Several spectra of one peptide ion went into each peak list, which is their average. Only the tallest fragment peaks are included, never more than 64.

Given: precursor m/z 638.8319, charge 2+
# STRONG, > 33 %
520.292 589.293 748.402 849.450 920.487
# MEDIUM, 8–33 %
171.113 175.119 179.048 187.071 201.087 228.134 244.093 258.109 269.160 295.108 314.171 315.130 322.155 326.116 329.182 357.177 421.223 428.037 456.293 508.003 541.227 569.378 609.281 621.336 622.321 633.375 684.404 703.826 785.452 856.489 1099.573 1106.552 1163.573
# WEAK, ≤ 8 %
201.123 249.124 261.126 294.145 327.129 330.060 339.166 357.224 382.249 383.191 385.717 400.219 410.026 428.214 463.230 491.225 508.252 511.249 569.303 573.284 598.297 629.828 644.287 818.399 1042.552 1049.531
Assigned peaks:
175.12,y1+
322.16,y2+
421.22,y3+
520.29,y4+
633.38,y5+
748.40,y6+
849.45,y7+
920.49,y8+
1049.53,y9+
1106.55,y10+
1163.57,y11+
171.11,b2+
228.13,b3+
357.18,b4+
428.21,b5+
644.29,b7+
357.22,y3-CH4SO+
456.29,y4-CH4SO+
569.38,y5-CH4SO+
684.40,y6-CH4SO+
785.45,y7-CH4SO+
856.49,y8-CH4SO+
1042.55,y10-CH4SO+
1099.57,y11-CH4SO+
573.28,y11-H2O++
339.17,b4-H2O+
511.25,b6-H2O+
329.18,a4+
400.22,a5+
629.83,p-H2O++
244.09,int(GGE)
258.11,int(GEA)
315.13,int(GGEA)
Best hit: LGGEATDIVVM(ox)R
ID confidence: high, 99%
Chemical formula: C53H93N15O19S
Theoretical neutral mass: 1275.6493 Da
Backbone bonds with an ion: 11 of 11

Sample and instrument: The biological source of the sample is Escherichia coli. Fragmented by HCD.